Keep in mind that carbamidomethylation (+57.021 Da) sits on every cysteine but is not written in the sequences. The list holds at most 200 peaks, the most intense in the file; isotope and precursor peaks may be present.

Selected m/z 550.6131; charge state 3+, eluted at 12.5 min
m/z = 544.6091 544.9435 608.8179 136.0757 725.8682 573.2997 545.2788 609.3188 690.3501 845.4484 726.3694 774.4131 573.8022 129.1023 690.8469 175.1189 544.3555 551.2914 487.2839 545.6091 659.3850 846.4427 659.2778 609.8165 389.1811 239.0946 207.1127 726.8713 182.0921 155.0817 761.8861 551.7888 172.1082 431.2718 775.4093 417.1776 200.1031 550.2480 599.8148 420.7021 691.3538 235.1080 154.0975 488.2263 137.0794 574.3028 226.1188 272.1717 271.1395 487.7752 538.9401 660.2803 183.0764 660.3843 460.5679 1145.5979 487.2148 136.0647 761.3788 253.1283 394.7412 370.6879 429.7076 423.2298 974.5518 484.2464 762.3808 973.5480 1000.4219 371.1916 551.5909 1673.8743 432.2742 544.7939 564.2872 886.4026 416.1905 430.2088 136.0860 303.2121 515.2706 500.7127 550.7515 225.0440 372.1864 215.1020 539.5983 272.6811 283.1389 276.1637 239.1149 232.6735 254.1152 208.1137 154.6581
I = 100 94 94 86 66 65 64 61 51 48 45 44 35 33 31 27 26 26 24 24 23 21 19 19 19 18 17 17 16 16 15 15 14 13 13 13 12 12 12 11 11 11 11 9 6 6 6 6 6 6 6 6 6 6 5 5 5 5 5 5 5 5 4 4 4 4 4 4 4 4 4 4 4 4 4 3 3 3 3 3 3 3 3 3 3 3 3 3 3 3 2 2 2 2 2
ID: QAAYAGDKADDIQKR
Probability: 99%
Runners-up: none close
Molecular formula: C69H112N22O25; Error: +0.3 ppm; Protein: Spectrin beta chain, non-erythrocytic 1 (SPTBN1, Q01082); Position in protein: 1871-1885; Species: Homo sapiens
Peak annotations:
544.6091 → p-H2O+++
544.9435 → p-H2O+++ M+1
608.8179 → y(11)++
136.0757 → imm. Y
725.8682 → y(13)++
573.2997 → y(10)++
545.2788 → p-H2O+++ M+2
609.3188 → y(11)++ M+1
690.3501 → y(12)++
845.4484 → y(7)
726.3694 → y(13)++ M+1
774.4131 → y(6)
573.8022 → y(10)++ M+1
690.8469 → y(12)++ M+1
175.1189 → y(1)
544.3555 → y(4)
487.2839 → y(8)++
545.6091 → p-H2O+++ M+3
659.3850 → y(5)
659.2778 → b(7)-H2O
609.8165 → y(11)++ M+2
207.1127 → AY-CO internal
726.8713 → y(13)++ M+2
182.0921 → b(2)-H2O
172.1082 → a(2)
431.2718 → y(3)
775.4093 → y(6) M+1
417.1776 → b(4)-NH3
200.1031 → b(2)
599.8148 → y(11)-H2O++
691.3538 → y(12)++ M+2
235.1080 → AY internal
137.0794 → imm. Y M+1
574.3028 → y(10)++ M+2
271.1395 → b(3)
660.2803 → b(7)-H2O M+1
183.0764 → b(2)-NH3
660.3843 → y(5) M+1
460.5679 → y(12)+++
1145.5979 → y(10)
487.2148 → b(10)-H2O++
761.3788 → y(14)++
253.1283 → b(3)-H2O
429.7076 → b(9)-H2O++
423.2298 → y(7)++
974.5518 → y(8) M+1
484.2464 → y(13)+++
973.5480 → y(8)
432.2742 → y(3) M+1
544.7939 → y(9)++
564.2872 → y(10)-H2O++
416.1905 → b(4)-H2O
430.2088 → b(9)-H2O++ M+1
303.2121 → y(2)
372.1864 → AGDK internal
272.6811 → y(4)++
254.1152 → b(3)-NH3
208.1137 → AY-CO internal M+1

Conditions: The sample was obtained from Homo sapiens. Experimental condition: run type: fraction series; strain: Hep3B; material: cells; health: hepatocellular carcinoma; method: Q Exactive, data-dependent LC-MS/MS; fraction: fraction 17. Fragmentation by HCD.